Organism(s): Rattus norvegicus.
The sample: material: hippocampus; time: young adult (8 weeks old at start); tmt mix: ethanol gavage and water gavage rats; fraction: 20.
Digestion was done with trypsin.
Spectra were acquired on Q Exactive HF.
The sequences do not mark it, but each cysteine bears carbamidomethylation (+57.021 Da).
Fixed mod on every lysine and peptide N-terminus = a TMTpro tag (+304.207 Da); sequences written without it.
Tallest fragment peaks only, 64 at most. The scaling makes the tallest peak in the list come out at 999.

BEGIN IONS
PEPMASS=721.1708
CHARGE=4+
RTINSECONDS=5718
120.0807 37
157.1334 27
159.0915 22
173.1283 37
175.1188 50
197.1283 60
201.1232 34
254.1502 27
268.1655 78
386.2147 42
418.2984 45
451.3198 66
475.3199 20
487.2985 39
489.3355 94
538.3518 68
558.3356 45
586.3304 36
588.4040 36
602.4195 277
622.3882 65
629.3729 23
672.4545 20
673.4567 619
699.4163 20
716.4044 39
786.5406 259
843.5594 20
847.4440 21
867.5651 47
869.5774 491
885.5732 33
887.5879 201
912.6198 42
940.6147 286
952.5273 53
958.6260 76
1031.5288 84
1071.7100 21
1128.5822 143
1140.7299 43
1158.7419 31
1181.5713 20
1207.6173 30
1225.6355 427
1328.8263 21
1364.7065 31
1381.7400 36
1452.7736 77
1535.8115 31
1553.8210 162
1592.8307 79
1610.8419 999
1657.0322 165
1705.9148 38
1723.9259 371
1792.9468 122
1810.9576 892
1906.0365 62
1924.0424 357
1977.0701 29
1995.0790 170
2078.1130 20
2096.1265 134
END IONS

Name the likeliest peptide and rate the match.
IALALTAISLGTARPPPSMSAAGLAAR
Match confidence: confident, 99%
Other contenders: none found

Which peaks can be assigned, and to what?
* 175.1188 = y1
* 487.2985 = y5
* 558.3356 = y6
* 629.3729 = y7
* 716.4044 = y8
* 847.4440 = y9
* 1031.5288 = y11
* 1128.5822 = y12
* 1225.6355 = y13
* 1381.7400 = y14
* 1452.7736 = y15
* 1553.8210 = y16
* 1610.8419 = y17
* 1723.9259 = y18
* 1810.9576 = y19
* 1924.0424 = y20
* 1995.0790 = y21
* 2096.1265 = y22
* 418.2984 = b1
* 489.3355 = b2
* 602.4195 = b3
* 673.4567 = b4
* 786.5406 = b5
* 887.5879 = b6
* 958.6260 = b7
* 1071.7100 = b8
* 1158.7419 = b9
* 1657.0322 = b14
* 1207.6173 = y13-H2O
* 1364.7065 = y14-NH3
* 1535.8115 = y16-H2O
* 1592.8307 = y17-H2O
* 1705.9148 = y18-H2O
* 1792.9468 = y19-H2O
* 1906.0365 = y20-H2O
* 1977.0701 = y21-H2O
* 2078.1130 = y22-H2O
* 869.5774 = b6-H2O
* 940.6147 = b7-H2O
* 1140.7299 = b9-H2O
* 173.1283 = internal-IS-CO
* 201.1232 = internal-IS
* 386.2147 = internal-GTAR

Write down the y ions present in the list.
y1, y5, y6, y7, y8, y9, y11, y12, y13, y14, y15, y16, y17, y18, y19, y20, y21 and y22.

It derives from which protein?
Serine/arginine repetitive matrix 2 (Srrm2, A0A8I6A2Y2), residues 2137 to 2163 (not unique: other genes encoding it, 1).

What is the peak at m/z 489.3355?
Ion b2 is the peak at m/z 489.3355: the first 2 residues (IA), charge 1+.

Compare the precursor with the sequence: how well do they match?
m/z calculated: 721.1709. Resulting error: -0.1 ppm.